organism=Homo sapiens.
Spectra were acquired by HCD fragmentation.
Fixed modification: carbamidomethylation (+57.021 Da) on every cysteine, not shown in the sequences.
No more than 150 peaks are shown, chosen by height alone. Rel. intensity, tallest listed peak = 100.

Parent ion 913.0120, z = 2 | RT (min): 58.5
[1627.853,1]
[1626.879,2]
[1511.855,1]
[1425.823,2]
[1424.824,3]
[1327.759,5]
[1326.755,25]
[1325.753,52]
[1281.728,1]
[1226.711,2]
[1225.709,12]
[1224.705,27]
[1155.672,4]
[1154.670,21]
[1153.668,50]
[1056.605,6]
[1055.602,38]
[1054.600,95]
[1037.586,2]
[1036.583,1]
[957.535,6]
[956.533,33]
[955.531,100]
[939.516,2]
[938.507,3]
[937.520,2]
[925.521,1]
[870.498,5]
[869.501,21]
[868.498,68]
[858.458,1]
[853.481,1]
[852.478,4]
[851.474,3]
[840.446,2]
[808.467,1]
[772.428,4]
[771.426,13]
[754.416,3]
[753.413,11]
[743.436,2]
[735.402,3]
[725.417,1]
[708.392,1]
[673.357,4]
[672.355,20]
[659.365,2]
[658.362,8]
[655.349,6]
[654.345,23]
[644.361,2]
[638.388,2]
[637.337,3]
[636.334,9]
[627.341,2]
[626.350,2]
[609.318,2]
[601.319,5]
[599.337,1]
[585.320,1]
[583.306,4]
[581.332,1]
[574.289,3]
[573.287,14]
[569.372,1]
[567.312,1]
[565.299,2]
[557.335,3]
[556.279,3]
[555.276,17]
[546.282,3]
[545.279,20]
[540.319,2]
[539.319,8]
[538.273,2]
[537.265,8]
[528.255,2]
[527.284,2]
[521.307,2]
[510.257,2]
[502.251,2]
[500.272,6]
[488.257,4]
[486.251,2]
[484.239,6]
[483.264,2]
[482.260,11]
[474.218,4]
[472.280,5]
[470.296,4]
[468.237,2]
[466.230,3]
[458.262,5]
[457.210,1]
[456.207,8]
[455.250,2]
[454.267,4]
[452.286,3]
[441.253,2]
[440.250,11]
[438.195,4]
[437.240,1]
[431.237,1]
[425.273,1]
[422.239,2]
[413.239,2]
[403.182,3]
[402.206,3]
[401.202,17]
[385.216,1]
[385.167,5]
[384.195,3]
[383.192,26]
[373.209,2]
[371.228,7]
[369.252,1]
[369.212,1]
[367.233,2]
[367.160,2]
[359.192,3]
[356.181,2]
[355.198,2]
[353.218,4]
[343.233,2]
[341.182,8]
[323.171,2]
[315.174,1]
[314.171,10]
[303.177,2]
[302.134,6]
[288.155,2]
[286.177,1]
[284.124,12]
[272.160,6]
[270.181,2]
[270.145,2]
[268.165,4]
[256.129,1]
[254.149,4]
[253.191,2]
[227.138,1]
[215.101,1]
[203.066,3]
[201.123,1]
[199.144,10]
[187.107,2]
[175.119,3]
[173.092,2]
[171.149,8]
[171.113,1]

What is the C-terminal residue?
Residue: arginine (R).

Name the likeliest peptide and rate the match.
VVDSVTAVVSPLLGGQQR [99%]

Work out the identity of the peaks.
y1 = 175.119, y2 = 303.177, y3 = 431.237, y4 = 488.257, y5 = 545.279, y6 = 658.362, y8 = 868.498, y9 = 955.531, y10 = 1054.600, y11 = 1153.668, y12 = 1224.705, y13 = 1325.753, y14 = 1424.824, y15 = 1511.855, y16 = 1626.879, b2 = 199.144, b3 = 314.171, b4 = 401.202, b5 = 500.272, b6 = 601.319, b7 = 672.355, b8 = 771.426, y5-17 = 528.255, y8-17 = 851.474, y9-18 = 937.520, y9-17 = 938.507, b4-18 = 383.192, b5-18 = 482.260, b6-18 = 583.306, b7-18 = 654.345, b8-18 = 753.413, b9-18 = 852.478, a2 = 171.149, a3 = 286.177, a4 = 373.209, a5 = 472.280, a7 = 644.361, internal AV = 171.113, internal TA = 173.092, internal SV = 187.107, internal VT = 201.123, internal DS = 203.066, internal VD = 215.101, internal VTA-18 = 254.149, internal SVT-18 = 270.145, internal AVV = 270.181, internal VTA = 272.160, internal VDS-18 = 284.124, internal SVT = 288.155, internal VDS = 302.134, internal SVTA = 359.192, internal VTAV = 371.228, internal DSVT = 403.182, b3 isotope = 315.174, b4-18 isotope = 384.195, b4 isotope = 402.206, b5-18 isotope = 483.264, y5 isotope = 546.282, b7-18 isotope = 655.349, y6 isotope = 659.365, b7 isotope = 673.357, b8-18 isotope = 754.416, b8 isotope = 772.428, b9-18 isotope = 853.481, y8 isotope = 869.501, y8 2nd isotope = 870.498, y9-17 isotope = 939.516, y9 isotope = 956.533, y9 2nd isotope = 957.535, y10 isotope = 1055.602, y10 2nd isotope = 1056.605, y11 isotope = 1154.670, y11 2nd isotope = 1155.672, y12 isotope = 1225.709, y12 2nd isotope = 1226.711, y13 isotope = 1326.755, y13 2nd isotope = 1327.759, y14 isotope = 1425.823

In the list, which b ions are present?
b2, b3, b4, b5, b6, b7 and b8.

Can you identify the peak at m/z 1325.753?
The ion at m/z 1325.753 is y13, corresponding to the last 13 residues (TAVVSPLLGGQQR), charge 1+.

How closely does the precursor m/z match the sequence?
m/z (calc) = 913.0125; error = -0.6 ppm.